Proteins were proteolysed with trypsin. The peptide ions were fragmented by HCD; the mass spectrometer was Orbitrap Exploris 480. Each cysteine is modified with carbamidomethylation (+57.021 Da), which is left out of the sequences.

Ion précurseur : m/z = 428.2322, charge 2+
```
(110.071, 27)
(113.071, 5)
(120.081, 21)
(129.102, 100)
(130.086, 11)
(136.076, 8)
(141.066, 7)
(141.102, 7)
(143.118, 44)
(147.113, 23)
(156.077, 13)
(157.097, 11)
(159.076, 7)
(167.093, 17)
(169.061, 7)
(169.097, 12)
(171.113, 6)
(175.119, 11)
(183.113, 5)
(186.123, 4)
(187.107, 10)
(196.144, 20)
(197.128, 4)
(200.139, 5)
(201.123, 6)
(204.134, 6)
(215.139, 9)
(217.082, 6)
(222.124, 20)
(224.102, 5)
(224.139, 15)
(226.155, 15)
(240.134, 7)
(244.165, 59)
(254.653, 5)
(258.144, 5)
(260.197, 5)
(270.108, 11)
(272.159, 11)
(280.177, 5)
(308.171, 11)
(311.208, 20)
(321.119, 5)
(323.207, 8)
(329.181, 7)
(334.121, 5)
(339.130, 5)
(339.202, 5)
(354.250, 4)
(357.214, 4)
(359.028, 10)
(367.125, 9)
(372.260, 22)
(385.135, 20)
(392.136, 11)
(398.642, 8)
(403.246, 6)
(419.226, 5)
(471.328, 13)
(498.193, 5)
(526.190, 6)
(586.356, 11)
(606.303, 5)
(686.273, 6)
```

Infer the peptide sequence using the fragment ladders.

Precursor neutral mass is 854.450 Da (m/z 428.2322, charge state 2+).

y series from the C-terminal end, starting value H2O + H+ (19.018):
y1 147.113: +128.095 = K
y2 244.165: +97.052 = P
y3 372.260: +128.095 = K
y4 471.328: +99.068 = V
y5 586.356: +115.028 = D
From the end of the y ladder to the whole peptide (MH+): 269.10 = a gap, not read here

b ladder from the N-terminus, baseline proton = 1.007:
b(n) 169.061: +168.054 = a gap, not read here
b(n) 270.108: +101.047 = T
b(n) 385.135: +115.027 = D

Putting the steps together: [gap 168.054]TDVKPK. This is not a full sequence.

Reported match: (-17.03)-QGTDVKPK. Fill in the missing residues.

(-17.03)-QG accounts for the 168.054 gap (calc. 168.053).
Calculated mass 854.450 Da; observed 854.450 Da.

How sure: 99%
Ion assignments:
y1-H2O: 129.102
y2: 244.165
y1: 147.113
y3: 372.260
b4: 385.135
y2-H2O: 226.155
y4: 471.328
y5: 586.356
y1-NH3: 130.086
b3: 270.108
b4-H2O: 367.125
b2: 169.061
a2: 141.066
p-H2O^2: 419.226
y3-H2O: 354.250